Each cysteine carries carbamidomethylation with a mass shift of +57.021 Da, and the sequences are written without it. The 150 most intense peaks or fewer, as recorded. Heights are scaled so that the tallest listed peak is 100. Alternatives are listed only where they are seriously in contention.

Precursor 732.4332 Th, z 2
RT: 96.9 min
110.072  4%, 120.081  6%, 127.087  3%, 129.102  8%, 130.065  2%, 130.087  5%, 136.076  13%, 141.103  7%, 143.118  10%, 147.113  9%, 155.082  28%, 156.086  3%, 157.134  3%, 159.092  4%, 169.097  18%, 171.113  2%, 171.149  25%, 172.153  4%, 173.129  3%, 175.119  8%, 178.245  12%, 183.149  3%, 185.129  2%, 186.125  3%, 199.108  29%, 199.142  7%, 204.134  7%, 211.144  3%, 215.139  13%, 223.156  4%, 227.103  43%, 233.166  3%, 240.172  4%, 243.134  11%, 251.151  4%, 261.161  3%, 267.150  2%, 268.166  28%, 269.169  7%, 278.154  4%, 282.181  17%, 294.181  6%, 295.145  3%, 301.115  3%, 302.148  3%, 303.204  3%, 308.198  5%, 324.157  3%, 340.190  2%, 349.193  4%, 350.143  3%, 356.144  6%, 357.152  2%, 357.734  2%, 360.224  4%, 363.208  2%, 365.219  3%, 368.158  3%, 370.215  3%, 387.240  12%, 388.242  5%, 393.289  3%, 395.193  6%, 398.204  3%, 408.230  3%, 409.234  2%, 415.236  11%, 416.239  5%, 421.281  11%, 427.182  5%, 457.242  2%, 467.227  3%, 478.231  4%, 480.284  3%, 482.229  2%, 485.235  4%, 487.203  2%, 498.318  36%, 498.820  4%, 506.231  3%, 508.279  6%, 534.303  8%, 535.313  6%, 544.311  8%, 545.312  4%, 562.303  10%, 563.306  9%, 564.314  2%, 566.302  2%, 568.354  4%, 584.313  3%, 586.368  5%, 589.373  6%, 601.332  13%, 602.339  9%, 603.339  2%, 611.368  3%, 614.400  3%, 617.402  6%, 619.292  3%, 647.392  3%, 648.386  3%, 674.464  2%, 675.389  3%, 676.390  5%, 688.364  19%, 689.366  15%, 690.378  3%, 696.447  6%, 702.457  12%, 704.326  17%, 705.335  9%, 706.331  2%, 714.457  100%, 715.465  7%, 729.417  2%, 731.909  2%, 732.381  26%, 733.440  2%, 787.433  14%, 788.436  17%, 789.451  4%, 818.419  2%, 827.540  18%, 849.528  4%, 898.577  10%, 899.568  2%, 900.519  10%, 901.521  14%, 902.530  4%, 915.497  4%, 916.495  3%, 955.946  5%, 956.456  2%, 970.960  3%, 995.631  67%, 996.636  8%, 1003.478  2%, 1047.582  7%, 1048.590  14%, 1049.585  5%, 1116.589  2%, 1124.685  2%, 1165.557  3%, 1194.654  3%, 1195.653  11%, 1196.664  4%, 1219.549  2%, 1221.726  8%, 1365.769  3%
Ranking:
1. LEPEPALPPLIFK (99%)
Mods: none
Formula: C72H114N14O18
Theoretical neutral mass: 1462.8436 Da
Precursor error: +5.7 ppm
Matched intensity: 33%
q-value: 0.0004
Measured neutral mass: 1462.852 Da
Order taken from the database: L1-E2, P9-I11
Fragment ions:
* 120.081 = imm(F)
* 129.102 = y1-H2O+
* 130.087 = y1-NH3+
* 147.113 = y1+
* 215.139 = a2+
* 243.134 = b2+
* 282.181 = int(PAL)
* 294.181 = y2+
* 308.198 = int(LPP)
* 324.157 = int(PEP)
* 340.190 = b3+
* 356.144 = int(EPE)
* 357.734 = y6++
* 395.193 = int(PEPA)
* 421.281 = int(LPPL)
* 498.318 = y9++
* 498.820 = y9++ 13C
* 508.279 = int(PEPAL)
* 568.354 = int(PPLIF)
* 589.373 = int(PALPPL)
* 611.368 = y11++
* 617.402 = y5+
* 714.457 = y6+
* 715.465 = y6+ 13C
* 827.540 = y7+
* 898.577 = y8+
* 995.631 = y9+
* 996.636 = y9+ 13C
* 1221.726 = y11+

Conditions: The origin of the sample is Moorella thermoacetica ATCC 39073. Proteomics of the Moorella thermoacetica-CdS photosynthetic biohybrid system, aiming to clarify electron transport, CO2 fixation and energy production. The sample: strain: ATCC 39073. The proteins were cleaved with trypsin. Acquisition details: instrument Orbitrap Fusion Lumos, fragmentation HCD.